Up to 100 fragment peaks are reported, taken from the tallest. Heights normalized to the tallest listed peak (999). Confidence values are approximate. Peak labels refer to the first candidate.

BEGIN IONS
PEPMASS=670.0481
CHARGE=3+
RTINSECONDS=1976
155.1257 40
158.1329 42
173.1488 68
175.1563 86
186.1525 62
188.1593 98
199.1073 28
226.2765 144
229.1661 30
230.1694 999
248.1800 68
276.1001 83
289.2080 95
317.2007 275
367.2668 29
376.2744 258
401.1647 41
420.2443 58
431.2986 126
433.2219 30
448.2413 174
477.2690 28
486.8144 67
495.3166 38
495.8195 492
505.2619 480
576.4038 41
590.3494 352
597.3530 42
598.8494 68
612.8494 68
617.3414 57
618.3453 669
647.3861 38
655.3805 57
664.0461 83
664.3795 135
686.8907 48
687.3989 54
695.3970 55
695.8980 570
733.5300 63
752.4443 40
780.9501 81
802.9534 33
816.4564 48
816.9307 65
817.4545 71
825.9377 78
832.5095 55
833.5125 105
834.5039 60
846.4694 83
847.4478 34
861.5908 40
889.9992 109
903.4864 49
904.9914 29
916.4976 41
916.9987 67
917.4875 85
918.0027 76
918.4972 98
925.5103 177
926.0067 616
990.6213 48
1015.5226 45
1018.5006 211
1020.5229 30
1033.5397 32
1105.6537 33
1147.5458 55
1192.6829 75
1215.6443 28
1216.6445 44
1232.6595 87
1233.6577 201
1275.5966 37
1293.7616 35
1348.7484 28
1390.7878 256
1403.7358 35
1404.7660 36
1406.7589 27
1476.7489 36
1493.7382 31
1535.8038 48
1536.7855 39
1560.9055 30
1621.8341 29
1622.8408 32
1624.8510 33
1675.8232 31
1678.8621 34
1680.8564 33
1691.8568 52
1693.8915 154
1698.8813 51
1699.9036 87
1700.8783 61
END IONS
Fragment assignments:
  376.2744 y1 +K(tmt)
  733.5300 y2 +K(tmt)
  367.2668 y2++
  861.5908 y3 +Q
  431.2986 y3++
  990.6213 y4 +E
  495.8195 y4++
  1105.6537 y5 +D
  1192.6829 y6 +S
  1390.7878 y8 +PT
  695.8980 y8++
  752.4443 y9++ +L
  1560.9055 y10 +G
  780.9501 y10++
  846.4694 y11++ +M
  317.2007 b1 +(tmt)-S
  448.2413 b2 +M
  505.2619 b3 +G
  618.3453 b4 +L
  816.4564 b6 +PT
  903.4864 b7 +S
  1018.5006 b8 +D
  1147.5458 b9 +E
  1275.5966 b10 +Q
  816.9307 b11++ +K(tmt)
  486.8144 y4-H2O++
  686.8907 y8-H2O++
  289.2080 a1
  420.2443 a2
  477.2690 a3
  590.3494 a4
  664.0461 p-H2O+++
  664.3795 p-NH3+++
  199.1073 internal PT
  401.1647 internal PTSD
  230.1694 whole tag
Possible peptides:
#1 (tmt)-SMGLPTSDEQK(tmt)K(tmt): 99%
Mods: a TMT 6/10/11-plex tag on the N-terminus, a TMT 6/10/11-plex tag on K11 and a TMT 6/10/11-plex tag on K12
Protein: Nuclear migration protein nudC (NUDC, Q9Y266)
Order not shown by the fragments: P5-T6

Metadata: The biological material was derived from Homo sapiens. Sample conditions: strain: SaOS-2; material: osteosarcoma cells; tmt mix: MST4 overexpression and empty vector control, three replicates each. The digest was prepared with trypsin. Tandem mass spectra were obtained on Orbitrap Fusion by means of HCD fragmentation.